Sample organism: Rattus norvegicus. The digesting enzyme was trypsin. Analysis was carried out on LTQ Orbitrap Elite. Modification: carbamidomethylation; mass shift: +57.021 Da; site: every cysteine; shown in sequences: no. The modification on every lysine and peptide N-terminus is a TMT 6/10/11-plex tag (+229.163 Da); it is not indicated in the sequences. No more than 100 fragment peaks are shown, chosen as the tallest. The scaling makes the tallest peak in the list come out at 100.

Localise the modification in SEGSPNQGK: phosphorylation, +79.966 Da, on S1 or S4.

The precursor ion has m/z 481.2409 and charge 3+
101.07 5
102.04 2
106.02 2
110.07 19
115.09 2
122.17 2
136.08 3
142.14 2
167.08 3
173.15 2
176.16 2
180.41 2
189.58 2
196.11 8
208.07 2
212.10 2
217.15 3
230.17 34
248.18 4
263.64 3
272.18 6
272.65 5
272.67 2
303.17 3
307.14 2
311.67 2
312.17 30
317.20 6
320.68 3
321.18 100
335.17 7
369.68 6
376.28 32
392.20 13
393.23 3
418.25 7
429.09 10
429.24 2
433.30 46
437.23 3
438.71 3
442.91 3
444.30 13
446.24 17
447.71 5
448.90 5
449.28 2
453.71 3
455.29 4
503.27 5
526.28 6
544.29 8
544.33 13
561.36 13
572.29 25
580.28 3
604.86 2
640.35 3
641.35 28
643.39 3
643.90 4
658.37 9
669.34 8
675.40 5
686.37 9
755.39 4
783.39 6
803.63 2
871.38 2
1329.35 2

The modification must be on S4, not on S1, to fit b_1 at 317.20, b_2 at 446.24 and b_3 at 503.27. SEGS(ph)PNQGK, modified at S4.

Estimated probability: 99%
Marked peaks: y_1 376.28, y_2 433.30, y_2^2 217.15, y_3 561.36, y_4 675.40, b_1 317.20, b_2 446.24, b_3 503.27, y_3-17 544.33, y_3-17^2 272.67, y_4-17 658.37, b_4-98 572.29, b_5-98 669.34, b_6-98 783.39, a_2 418.25, Q immonium 101.07, tag ion 230.17